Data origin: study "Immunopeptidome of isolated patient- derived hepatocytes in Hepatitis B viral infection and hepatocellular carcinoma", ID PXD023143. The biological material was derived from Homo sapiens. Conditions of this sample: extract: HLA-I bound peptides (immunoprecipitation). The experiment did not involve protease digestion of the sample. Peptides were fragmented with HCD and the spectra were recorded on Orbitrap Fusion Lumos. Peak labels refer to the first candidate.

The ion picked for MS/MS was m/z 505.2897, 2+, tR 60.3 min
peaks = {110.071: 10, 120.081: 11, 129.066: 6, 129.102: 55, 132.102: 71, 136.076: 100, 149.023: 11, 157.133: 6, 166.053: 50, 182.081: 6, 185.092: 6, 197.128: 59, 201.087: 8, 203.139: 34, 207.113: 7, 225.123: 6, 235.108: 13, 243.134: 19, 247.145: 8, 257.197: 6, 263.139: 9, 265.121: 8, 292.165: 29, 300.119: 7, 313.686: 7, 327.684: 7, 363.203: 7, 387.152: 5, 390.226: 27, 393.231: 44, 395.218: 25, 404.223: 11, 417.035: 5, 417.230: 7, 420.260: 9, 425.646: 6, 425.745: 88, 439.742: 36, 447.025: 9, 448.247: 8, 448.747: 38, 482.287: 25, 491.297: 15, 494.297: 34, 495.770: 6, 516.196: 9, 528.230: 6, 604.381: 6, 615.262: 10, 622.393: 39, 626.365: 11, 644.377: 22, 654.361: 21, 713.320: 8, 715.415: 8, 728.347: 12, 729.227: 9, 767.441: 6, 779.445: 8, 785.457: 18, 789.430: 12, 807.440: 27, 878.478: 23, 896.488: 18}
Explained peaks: y1 (132.102), Y immonium (136.076), a2 (197.128), y2 (203.139), b2-18 (207.113), b2 (225.123), YA internal (235.108), KK internal (257.197), YK internal (292.165), b5-18^2+ (313.686), KYA internal (363.203), y6^2+ (393.231), b6-18^2+ (395.218), b6^2+ (404.223), YKK internal (420.260), b7^2+ (439.742), KKYA internal (491.297), y4 (494.297), y5 (622.393), b5-18 (626.365), b5 (644.377), a6 (779.445), y6 (785.457), b6-18 (789.430), b6 (807.440), b7 (878.478)
Potential peptides: {"(-17.03)-QIYKKYAL": "very high, 99%"}
PTMs: cyclisation to pyroglutamate on the N-terminus
Theoretical neutral mass: 1008.5644 Da
Precursor error: +0.4 ppm
Matched intensity: 54%
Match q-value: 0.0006
Source protein: Sister chromatid cohesion protein PDS5 homolog B (PDS5B, Q9NTI5)
Location: 414-421